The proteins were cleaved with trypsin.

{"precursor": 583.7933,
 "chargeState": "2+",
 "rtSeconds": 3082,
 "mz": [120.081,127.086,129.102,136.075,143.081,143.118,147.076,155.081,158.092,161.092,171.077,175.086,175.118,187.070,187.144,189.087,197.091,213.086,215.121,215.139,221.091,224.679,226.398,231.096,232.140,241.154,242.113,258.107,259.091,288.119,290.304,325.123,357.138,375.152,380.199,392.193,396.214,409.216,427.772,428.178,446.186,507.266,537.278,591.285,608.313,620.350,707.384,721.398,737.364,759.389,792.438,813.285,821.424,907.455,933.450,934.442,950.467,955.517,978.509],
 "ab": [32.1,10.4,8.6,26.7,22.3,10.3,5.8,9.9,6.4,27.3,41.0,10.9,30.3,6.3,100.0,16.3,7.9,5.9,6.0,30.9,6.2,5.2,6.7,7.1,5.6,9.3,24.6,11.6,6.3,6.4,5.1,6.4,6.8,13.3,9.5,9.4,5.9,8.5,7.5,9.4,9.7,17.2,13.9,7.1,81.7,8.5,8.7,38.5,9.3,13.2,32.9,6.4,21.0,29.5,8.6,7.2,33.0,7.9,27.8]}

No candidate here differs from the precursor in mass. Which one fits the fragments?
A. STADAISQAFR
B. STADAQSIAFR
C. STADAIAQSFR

C - STADAIAQSFR. Matched b and y ions by option: 9 for A, 8 for B and 11 for C.

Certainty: 99%
Peak identities: 175.12: y1, 409.22: y3, 537.28: y4, 608.31: y5, 721.40: y6, 792.44: y7, 907.46: y8, 978.51: y9, 189.09: b2, 375.15: b4, 446.19: b5, 158.09: y1-NH3, 392.19: y3-NH3, 591.29: y5-NH3, 171.08: b2-H2O, 242.11: b3-H2O, 357.14: b4-H2O, 428.18: b5-H2O, 161.09: a2, 187.07: internal AD, 258.11: internal ADA, 288.12: internal TAD, 120.08: imm(F)